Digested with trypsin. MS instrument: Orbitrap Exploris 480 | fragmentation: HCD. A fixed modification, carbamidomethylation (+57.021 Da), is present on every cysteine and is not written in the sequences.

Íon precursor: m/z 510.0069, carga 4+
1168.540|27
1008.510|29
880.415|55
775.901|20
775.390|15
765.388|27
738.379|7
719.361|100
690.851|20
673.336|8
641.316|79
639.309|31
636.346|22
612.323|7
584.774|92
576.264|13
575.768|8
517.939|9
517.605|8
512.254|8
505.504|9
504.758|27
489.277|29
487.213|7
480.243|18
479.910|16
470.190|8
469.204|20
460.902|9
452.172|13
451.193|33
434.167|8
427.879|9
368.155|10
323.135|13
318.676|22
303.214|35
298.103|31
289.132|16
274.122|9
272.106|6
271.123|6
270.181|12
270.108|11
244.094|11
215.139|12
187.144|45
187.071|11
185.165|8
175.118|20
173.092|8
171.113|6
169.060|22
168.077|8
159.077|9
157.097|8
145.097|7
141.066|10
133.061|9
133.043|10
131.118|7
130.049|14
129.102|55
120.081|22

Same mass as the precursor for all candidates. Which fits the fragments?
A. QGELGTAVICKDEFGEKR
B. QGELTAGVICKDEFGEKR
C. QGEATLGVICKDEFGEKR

C

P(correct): 0.99
What each peak is:
  719.361 y_12++
  584.774 y_9++
  641.316 y_10++
  880.415 y_7
  129.102 internal GV-CO
  187.144 internal TL-CO
  303.214 y_2
  298.103 b_3-NH3
  639.309 b_7-H2O
  1008.510 y_8
  489.277 y_4
  1168.540 y_9
  504.758 y_8++
  765.388 y_6
  636.346 y_5
  120.081 immonium F
  318.676 y_5++
  169.060 b_2-NH3
  775.901 y_13++
  175.118 y_1
  690.851 y_11++
  469.204 b_5-H2O
  480.243 y_12+++ M+1
  289.132 internal CK
  479.910 y_12+++
  576.264 y_9-NH3++
  215.139 internal TL
  270.181 internal LGV
  187.071 internal GE
  368.155 b_4-H2O
  133.043 immonium C(cam)
  274.122 internal IC
  505.504 precursor-H2O++++
  427.879 y_10+++
  159.077 internal GE-CO
  517.939 y_13+++ M+1
  460.902 y_11+++
  517.605 y_13+++
  157.097 internal GV
  575.768 y_9-H2O++
  168.077 b_2-H2O
  173.092 internal AT
  470.190 b_5-NH3
  738.379 b_8-H2O
  487.213 b_5
  145.097 internal AT-CO
  171.113 internal LG